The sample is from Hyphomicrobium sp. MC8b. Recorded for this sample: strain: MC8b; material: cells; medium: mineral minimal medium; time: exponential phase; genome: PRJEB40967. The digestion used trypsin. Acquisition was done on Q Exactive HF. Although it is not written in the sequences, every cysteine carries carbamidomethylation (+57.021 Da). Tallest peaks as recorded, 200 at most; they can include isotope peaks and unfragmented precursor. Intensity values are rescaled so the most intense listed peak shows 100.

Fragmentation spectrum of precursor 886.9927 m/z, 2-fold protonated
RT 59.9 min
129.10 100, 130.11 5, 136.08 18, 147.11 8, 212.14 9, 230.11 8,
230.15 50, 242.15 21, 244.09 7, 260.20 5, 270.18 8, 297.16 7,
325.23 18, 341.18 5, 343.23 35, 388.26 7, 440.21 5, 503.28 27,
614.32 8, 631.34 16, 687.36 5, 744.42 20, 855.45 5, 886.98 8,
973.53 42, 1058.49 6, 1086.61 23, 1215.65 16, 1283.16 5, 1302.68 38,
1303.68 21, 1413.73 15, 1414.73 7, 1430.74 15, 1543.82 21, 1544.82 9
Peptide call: unknown
Measured neutral mass: 1771.971 Da